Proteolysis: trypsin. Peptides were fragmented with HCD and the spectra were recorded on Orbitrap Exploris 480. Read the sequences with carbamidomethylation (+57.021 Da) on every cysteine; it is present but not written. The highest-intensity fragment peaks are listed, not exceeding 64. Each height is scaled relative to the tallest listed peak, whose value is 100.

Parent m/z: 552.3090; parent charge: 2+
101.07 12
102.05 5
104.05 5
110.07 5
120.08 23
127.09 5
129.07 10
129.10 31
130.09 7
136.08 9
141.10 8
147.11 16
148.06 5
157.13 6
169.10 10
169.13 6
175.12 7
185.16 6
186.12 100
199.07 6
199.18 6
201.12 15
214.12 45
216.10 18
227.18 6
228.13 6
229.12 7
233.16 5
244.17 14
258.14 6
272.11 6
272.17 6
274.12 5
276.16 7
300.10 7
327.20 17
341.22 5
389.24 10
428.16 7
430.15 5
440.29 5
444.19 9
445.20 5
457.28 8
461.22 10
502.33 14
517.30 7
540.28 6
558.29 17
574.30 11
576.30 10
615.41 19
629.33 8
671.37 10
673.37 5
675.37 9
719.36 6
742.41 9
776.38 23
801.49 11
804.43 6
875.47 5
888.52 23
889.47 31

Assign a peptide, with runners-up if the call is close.
TNSWILLEK (high, 99%)

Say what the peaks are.
immonium E (102.05), y1-H2O (129.10), y1-NH3 (130.09), y1 (147.11), b2-NH3 (199.07), b2 (216.10), y2-H2O (258.14), y2 (276.16), y3 (389.24), y4 (502.33), y5 (615.41), y6 (801.49), y7 (888.52)

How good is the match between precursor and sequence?
Taking 552.3084 as the calculated m/z, the error equals +1.1 ppm.

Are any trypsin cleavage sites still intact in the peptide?
Zero.

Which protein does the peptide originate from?
Fec operon regulator FecR (BILFYP9_02674, A0A6N2VK09, Bacteroides intestinalis), residues 29 to 37; the same sequence is also encoded elsewhere (other genes: 4).

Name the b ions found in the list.
b2.